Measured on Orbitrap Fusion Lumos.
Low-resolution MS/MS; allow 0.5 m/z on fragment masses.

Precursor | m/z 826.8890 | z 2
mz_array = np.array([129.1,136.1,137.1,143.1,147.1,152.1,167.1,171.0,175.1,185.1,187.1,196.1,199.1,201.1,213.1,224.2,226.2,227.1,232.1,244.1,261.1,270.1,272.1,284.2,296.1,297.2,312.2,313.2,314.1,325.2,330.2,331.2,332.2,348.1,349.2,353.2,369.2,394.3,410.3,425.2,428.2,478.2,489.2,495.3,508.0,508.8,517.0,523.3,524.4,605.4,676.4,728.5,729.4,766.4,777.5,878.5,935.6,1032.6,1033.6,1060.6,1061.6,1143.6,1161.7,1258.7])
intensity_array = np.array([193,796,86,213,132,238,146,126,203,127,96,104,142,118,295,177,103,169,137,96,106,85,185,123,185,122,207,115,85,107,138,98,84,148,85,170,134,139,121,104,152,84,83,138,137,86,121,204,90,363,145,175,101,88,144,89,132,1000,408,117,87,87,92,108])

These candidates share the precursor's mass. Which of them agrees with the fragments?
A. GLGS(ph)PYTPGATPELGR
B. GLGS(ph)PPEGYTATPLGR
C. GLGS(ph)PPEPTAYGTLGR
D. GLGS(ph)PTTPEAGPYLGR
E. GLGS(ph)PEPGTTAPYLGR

E, which is GLGS(ph)PEPGTTAPYLGR. Matched b and y ions stand at 5 for A, 7 for B, 6 for C, 8 for D and 13 for E.

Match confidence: secure
Peaks accounted for: 136.1 = imm(Y) | 143.1 = a2 | 171.0 = b2 | 175.1 = y1 | 232.1 = y2 | 394.3 = b5-H3PO4 | 517.0 = y10^2+ | 523.3 = b6-H3PO4 | 524.4 = b6-H3PO4 13C | 605.4 = y5 | 676.4 = y6 | 777.5 = y7 | 878.5 = y8 | 935.6 = y9 | 1032.6 = y10 | 1033.6 = y10 13C | 1143.6 = y11-H2O | 1161.7 = y11 | 1258.7 = y12